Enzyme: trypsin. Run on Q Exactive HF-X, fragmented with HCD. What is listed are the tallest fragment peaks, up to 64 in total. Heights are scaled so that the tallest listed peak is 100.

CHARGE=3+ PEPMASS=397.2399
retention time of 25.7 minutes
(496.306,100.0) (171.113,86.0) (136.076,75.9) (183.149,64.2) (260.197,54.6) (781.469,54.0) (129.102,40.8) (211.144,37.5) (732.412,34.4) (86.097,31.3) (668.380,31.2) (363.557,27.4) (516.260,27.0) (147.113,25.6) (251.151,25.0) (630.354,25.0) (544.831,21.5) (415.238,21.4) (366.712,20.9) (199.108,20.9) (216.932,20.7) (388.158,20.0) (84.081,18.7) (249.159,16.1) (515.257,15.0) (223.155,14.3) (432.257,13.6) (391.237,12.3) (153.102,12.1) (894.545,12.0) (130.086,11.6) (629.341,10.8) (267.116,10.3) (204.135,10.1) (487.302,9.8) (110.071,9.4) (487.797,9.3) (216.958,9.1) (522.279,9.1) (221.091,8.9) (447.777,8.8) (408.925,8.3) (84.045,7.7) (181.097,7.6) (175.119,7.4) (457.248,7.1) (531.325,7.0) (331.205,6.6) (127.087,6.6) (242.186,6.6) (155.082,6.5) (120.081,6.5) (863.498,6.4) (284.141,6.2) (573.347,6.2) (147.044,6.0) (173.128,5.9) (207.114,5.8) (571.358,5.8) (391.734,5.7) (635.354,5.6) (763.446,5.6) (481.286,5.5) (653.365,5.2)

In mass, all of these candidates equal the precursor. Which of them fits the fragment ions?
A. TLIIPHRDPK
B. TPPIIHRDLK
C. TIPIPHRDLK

Option B. The number of matched b and y ions is 2 for A, 11 for B and 5 for C.

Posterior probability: 0.99
Matched peaks:
496.306 → y8 2+
171.113 → a2
183.149 → int. PI-CO
260.197 → y2
781.469 → y6
129.102 → y1-H2O
211.144 → int. PI
732.412 → int. PIIHRD
86.097 → imm L/I
668.380 → y5
363.557 → y9 3+
147.113 → y1
251.151 → int. IH
544.831 → y9 2+
199.108 → b2
84.081 → imm K-NH3
223.155 → int. IH-CO
391.237 → y6 2+
894.545 → y7
130.086 → y1-NH3
487.302 → y8-H2O 2+
110.071 → imm H
487.797 → y8-NH3 2+
522.279 → int. IHRD
447.777 → y7 2+
181.097 → b2-H2O
457.248 → b8-NH3 2+
531.325 → y4
331.205 → y8 3+
242.186 → y2-H2O